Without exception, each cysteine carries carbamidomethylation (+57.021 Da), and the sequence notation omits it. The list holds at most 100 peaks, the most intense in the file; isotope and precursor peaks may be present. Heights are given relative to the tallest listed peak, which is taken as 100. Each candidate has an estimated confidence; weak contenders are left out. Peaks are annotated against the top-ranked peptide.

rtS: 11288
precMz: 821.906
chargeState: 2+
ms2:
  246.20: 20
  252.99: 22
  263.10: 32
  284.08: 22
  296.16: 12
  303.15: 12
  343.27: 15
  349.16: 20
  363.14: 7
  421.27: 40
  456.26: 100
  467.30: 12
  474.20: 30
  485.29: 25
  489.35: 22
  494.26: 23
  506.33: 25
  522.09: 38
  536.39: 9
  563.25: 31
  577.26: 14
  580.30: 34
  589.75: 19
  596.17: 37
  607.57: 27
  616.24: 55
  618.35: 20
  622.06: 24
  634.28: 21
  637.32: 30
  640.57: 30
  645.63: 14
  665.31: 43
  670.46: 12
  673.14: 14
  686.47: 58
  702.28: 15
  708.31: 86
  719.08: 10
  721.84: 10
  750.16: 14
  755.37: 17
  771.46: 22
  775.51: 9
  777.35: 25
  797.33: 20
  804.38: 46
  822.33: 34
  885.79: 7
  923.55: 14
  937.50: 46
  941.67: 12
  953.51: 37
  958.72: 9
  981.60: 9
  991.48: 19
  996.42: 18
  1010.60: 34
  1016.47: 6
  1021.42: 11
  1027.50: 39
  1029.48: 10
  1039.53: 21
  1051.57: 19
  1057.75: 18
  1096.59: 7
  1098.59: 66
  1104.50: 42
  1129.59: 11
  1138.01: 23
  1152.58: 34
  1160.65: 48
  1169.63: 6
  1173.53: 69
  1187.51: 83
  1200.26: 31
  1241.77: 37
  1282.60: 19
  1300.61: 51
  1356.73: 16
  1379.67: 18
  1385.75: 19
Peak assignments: 246.20 y2+ +NL, 474.20 y4+ +LD, 616.24 y6+ +AA, 1187.51 y11+, 1300.61 y12+ +I, 343.27 b3+ +NEV, 456.26 b4+ +I, 702.28 b6+ +MD, 1027.50 b9+ +DPL, 1098.59 b10+ +A, 1282.60 b12+ +AL, 1039.53 y10-NH3+, 1379.67 b13-H2O+
Peptide candidates: {"NEVIMDDPLAALDNL": "secure, 99%"}
Matched intensity: 24% | Bonds covered: 8 of 14 | Protein match: Eukaryotic translation initiation factor 1A, putative (CGC20_36310, A0A3S5H6W6) | Location: 154-168 | Taxon: Leishmania donovani | Observed mass: 1641.797 Da | Order not fixed by the main ion series: N1-V3, M5-D6, D7-L9, N14-L15

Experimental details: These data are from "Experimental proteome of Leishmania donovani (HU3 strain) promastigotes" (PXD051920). Species sampled: Leishmania donovani. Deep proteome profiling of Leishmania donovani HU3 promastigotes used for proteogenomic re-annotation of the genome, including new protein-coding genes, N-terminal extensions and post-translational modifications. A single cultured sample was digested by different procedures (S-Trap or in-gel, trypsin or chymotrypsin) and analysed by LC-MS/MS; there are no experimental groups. Conditions of this sample: strain: HU3; material: promastigote cells; time: mid-logarithmic growth phase; medium: RPMI with 10% fetal bovine serum and hemin. Enzymatic digestion was performed using trypsin. Data were collected on LTQ Orbitrap Velos. The fragment scans are low resolution (about ±0.5 m/z).